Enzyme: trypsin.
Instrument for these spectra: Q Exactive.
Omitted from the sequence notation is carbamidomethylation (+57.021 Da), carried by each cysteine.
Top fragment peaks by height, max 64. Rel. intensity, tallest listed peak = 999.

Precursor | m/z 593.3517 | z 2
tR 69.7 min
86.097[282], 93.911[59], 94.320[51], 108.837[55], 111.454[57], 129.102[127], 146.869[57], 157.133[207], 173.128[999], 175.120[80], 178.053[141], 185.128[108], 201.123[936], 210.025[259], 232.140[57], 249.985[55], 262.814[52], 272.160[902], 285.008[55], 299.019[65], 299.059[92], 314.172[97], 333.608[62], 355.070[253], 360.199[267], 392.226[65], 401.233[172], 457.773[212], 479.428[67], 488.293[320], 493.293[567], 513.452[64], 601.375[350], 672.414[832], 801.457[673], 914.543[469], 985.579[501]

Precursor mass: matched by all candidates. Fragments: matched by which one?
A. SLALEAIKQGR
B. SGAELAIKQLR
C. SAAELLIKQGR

A. b and y ion matches: 14 for A, 1 for B and 5 for C.

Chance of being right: 0.99
Explained peaks: 173.128 a2, 201.123 b2, 272.160 b3, 672.414 y6, 801.457 y7, 493.293 y9²⁺, 985.579 y9, 914.543 y8, 601.375 y5, 488.293 y4, 86.097 L/I immonium, 360.199 y3, 457.773 y8²⁺, 157.133 internal LA-CO, 401.233 y7²⁺, 185.128 internal LA, 314.172 internal ALE, 175.120 y1, 392.226 y7-H2O²⁺, 232.140 y2